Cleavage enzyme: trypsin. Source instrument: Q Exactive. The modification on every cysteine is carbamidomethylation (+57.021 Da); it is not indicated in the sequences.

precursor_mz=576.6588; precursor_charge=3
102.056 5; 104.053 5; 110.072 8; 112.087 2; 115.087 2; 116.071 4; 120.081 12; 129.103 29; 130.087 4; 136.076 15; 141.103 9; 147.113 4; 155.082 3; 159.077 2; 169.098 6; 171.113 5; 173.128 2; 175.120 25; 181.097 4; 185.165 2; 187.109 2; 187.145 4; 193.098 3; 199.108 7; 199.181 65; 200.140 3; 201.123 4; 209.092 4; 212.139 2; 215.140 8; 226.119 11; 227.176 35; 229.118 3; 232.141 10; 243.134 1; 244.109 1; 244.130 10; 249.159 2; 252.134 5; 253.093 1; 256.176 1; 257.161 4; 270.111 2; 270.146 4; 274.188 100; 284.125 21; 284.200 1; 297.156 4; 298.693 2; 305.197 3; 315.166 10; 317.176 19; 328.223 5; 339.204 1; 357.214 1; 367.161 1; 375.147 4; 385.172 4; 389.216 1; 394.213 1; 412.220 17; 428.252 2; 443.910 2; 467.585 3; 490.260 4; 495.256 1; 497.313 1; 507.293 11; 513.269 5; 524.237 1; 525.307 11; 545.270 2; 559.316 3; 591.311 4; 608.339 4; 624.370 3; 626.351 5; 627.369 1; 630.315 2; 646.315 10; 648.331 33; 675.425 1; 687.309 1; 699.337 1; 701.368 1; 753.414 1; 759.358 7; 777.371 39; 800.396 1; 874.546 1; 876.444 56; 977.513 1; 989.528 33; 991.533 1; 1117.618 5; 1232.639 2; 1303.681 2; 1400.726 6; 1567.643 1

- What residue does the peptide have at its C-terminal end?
  Arginine, written R.

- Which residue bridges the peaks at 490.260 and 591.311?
  That is a gap of 101.051, so it matches threonine (T) (residue mass 101.048).

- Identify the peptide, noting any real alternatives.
    LLTPADKIVEGTTDVR	very high, 99%

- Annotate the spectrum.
  102.056 = E immonium | 112.087 = R-NH3 immonium | 141.103 = internal-PA-CO | 159.077 = internal-GT | 169.098 = internal-PA | 171.113 = internal-TP-CO | 175.120 = y(1) | 181.097 = internal-TP-H2O | 187.145 = internal-LT-CO | 199.108 = internal-TP | 199.181 = a(2) | 201.123 = internal-VE-CO | 215.140 = internal-LT | 227.176 = b(2) | 229.118 = internal-VE | 244.130 = internal-DK | 252.134 = internal-TPA-H2O | 256.176 = y(2)-H2O | 257.161 = y(2)-NH3 | 270.146 = internal-TPA | 274.188 = y(2) | 284.125 = internal-PAD | 315.166 = internal-ADK | 328.223 = b(3) | 357.214 = internal-DKI | 385.172 = internal-TPAD | 389.216 = y(3) | 412.220 = internal-PADK | 428.252 = internal-ADKI | 467.585 = y(13)^3+ | 490.260 = y(4) | 525.307 = internal-PADKI | 559.316 = y(10)^2+ | 591.311 = y(5) | 624.370 = internal-PADKIV | 630.315 = y(6)-H2O | 648.331 = y(6) | 759.358 = y(7)-H2O | 777.371 = y(7) | 876.444 = y(8) | 989.528 = y(9) | 1117.618 = y(10) | 1232.639 = y(11) | 1303.681 = y(12) | 1400.726 = y(13)